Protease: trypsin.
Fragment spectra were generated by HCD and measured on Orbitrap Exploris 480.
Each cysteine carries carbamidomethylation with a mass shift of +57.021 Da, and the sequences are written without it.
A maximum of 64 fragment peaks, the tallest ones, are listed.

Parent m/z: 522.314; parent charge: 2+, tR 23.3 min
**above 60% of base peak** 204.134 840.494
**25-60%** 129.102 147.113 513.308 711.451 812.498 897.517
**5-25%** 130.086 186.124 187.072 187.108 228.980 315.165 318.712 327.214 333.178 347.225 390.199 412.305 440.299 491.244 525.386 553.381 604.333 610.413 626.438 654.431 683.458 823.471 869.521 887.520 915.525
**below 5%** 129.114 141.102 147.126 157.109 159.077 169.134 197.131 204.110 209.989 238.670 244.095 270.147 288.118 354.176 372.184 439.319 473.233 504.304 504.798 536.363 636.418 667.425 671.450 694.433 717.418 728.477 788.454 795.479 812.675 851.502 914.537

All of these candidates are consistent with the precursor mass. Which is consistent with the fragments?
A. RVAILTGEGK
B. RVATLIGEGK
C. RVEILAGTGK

RVAILTGEGK, candidate A.

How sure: confident, 99%
What each peak is: 129.102 = y1-H2O+ | 129.114 = a1+ | 130.086 = y1-NH3+ | 147.113 = y1+ | 159.077 = internal-TG | 186.124 = y2-H2O+ | 187.072 = internal-GE | 187.108 = y2-NH3+ | 204.134 = y2+ | 244.095 = internal-GEG | 288.118 = internal-TGE | 315.165 = y3-H2O+ | 318.712 = b6-H2O++ | 327.214 = b3+ | 333.178 = y3+ | 347.225 = b7-H2O++ | 372.184 = y4-H2O+ | 390.199 = y4+ | 412.305 = a4+ | 440.299 = b4+ | 473.233 = y5-H2O+ | 491.244 = y5+ | 513.308 = parent-H2O++ | 525.386 = a5+ | 553.381 = b5+ | 604.333 = y6+ | 626.438 = a6+ | 636.418 = b6-H2O+ | 654.431 = b6+ | 683.458 = a7+ | 711.451 = b7+ | 717.418 = y7+ | 788.454 = y8+ | 812.498 = a8+ | 823.471 = b8-NH3+ | 840.494 = b8+ | 869.521 = a9+ | 887.520 = y9+ | 897.517 = b9+